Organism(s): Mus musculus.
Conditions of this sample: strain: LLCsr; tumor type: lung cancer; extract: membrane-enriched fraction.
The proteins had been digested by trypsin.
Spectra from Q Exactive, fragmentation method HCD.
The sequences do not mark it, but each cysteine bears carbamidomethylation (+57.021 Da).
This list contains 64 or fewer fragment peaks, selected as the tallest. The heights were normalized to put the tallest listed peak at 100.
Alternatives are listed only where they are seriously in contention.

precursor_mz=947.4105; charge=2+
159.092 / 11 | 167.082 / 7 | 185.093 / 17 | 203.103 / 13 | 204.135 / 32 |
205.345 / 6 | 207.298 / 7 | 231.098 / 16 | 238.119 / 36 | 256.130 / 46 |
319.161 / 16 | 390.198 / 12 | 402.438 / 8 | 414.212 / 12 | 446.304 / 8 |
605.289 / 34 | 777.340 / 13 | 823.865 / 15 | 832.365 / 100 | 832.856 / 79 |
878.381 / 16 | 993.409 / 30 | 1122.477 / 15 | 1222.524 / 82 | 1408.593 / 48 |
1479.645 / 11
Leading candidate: TEPSAWTQDTGDTNAN[+0.9840]GK 99%
Chemical formula: C77H116N22O34; Precursor error: +2.1 ppm; Matched intensity: 78%; Backbone bonds with an ion: 11 of 17; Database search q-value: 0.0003; Protein match: Protein LYRIC (Mtdh, Q80WJ7); Observed mass: 1892.806 Da; Order not fixed by the main ion series: T1-E2, P3-S4, T7-Q8, G11-D12, T13-N14, G17-K18
Annotation:
159.092 / 11 <Imm-W> | 167.082 / 7 <internal-PS-H2O> | 185.093 / 17 <internal-PS> | 203.103 / 13 <a2> | 204.135 / 32 <y2> |
205.345 / 6 <?> | 207.298 / 7 <?> | 231.098 / 16 <b2> | 238.119 / 36 <internal-PSA-H2O> | 256.130 / 46 <internal-PSA> |
319.161 / 16 <y3> | 390.198 / 12 <y4> | 402.438 / 8 <?> | 414.212 / 12 <?> | 446.304 / 8 <?> |
605.289 / 34 <y6> | 777.340 / 13 <y8> | 823.865 / 15 <?> | 832.365 / 100 <y16^2+> | 832.856 / 79 <?> |
878.381 / 16 <y9> | 993.409 / 30 <y10> | 1122.477 / 15 <?> | 1222.524 / 82 <y12> | 1408.593 / 48 <y13> |
1479.645 / 11 <y14>